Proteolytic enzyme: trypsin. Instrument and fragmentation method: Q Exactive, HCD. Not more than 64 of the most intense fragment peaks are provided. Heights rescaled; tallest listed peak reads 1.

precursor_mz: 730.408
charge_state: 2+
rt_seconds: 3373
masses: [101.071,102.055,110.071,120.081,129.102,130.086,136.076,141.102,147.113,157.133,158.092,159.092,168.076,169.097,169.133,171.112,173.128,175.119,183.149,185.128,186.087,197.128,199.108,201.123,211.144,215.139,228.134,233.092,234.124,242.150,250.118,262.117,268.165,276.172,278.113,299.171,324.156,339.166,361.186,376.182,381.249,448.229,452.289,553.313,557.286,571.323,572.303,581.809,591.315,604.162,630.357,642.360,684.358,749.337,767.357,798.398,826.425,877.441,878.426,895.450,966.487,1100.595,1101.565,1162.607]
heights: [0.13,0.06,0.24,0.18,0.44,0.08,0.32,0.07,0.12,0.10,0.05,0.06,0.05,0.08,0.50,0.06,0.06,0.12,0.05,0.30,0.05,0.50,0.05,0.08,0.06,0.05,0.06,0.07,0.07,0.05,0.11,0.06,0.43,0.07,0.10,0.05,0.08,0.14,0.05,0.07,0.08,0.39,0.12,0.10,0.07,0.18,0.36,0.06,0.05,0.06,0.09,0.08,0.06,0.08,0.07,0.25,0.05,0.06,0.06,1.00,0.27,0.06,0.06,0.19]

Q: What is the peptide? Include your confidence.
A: LAIPVAPPEPVNDK (99%)

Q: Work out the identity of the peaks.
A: y1 (147.113), y3 (376.182), y5 (572.303), y7 (798.398), y8 (895.450), y8++ (448.229), y9 (966.487), y11 (1162.607), y11++ (581.809), b2 (185.128), y1-H2O (129.102), y1-NH3 (130.086), y8-H2O (877.441), y8-NH3 (878.426), a2 (157.133), internal PVA (268.165), internal PPE (324.156), internal AIPV (381.249), internal PVAPPE (591.315), imm E (102.055)